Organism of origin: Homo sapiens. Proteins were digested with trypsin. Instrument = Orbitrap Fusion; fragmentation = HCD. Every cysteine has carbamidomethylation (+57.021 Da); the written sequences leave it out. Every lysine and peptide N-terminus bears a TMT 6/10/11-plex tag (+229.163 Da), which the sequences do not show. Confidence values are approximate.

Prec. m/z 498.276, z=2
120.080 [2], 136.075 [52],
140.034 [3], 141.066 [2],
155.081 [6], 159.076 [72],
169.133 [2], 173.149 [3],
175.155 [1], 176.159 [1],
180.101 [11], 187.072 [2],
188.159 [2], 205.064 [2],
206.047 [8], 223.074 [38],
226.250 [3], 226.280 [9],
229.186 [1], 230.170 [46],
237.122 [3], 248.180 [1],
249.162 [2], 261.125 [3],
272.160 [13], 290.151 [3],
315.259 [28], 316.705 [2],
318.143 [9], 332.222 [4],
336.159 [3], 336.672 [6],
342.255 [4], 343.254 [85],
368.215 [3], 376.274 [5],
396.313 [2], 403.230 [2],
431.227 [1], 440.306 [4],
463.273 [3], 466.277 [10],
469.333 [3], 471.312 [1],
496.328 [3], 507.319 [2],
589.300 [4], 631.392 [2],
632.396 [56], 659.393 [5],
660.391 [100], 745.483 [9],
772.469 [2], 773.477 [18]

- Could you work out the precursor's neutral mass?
  M = (m/z − 1.00728) × 2 = 994.537 Da.

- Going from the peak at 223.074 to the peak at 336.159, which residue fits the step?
  Observed 113.085, residue mass 113.084, matched to leucine or isoleucine (L/I).

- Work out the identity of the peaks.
  imm. Y	136.075
internal PG	155.081
y2-CH4SO	159.076
y2-H2O	205.064
y2	223.074
cleaved tag	230.170
internal LM[+15.9949]	261.125
y3-CH4SO	272.160
a1	315.259
internal PGY	318.143
y3	336.159
b1	343.254
internal PGYL	431.227
b2	440.306
parent-CH4SO²⁺	466.277
a3	469.333
y6-CH4SO	589.300
a4	632.396
b4	660.391
a5	745.483
b5	773.477

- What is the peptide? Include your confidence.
  LPGYLM[+15.9949]G
ID confidence: 98%